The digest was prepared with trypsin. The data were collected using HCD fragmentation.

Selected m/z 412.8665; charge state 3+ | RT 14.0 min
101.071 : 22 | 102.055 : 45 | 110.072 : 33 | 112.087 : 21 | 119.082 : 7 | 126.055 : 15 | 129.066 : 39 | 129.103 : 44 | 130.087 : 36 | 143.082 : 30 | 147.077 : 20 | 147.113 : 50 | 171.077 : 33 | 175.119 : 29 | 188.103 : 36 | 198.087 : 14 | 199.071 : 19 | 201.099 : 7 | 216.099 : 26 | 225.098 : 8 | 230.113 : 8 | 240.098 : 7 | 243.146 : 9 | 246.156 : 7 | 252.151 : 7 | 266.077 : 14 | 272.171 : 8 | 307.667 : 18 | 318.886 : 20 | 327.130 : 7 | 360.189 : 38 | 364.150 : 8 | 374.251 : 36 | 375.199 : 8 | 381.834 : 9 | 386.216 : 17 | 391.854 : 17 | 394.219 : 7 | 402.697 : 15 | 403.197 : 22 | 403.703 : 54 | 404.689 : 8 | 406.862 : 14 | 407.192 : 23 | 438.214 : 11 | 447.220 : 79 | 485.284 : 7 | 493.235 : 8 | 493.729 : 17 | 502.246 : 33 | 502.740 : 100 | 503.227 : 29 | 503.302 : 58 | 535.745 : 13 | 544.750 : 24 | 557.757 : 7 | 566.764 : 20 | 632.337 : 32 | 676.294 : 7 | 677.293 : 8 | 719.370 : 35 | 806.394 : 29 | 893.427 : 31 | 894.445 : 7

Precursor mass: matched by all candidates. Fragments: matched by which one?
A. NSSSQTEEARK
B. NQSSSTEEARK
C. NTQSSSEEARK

Choice C (NTQSSSEEARK). Matched b and y ion counts: 5 for A, 5 for B and 11 for C.

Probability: 0.99
Matched peaks:
101.071 → imm Q
102.055 → imm E
112.087 → imm R-NH3
129.103 → y1-H2O
130.087 → y1-NH3
147.113 → y1
188.103 → a2
198.087 → b2-H2O
199.071 → b2-NH3
216.099 → b2
230.113 → internal-TQ
243.146 → y4-H2O++
252.151 → y4++
307.667 → y5-H2O++
327.130 → b3-NH3
360.189 → y6++
374.251 → y3
403.703 → y7++
406.862 → p-H2O+++
407.192 → p-NH3+++
438.214 → y8-H2O++
447.220 → y8++
485.284 → y4-H2O
502.246 → y9-H2O++
502.740 → y9-NH3++
632.337 → y5
719.370 → y6
806.394 → y7
893.427 → y8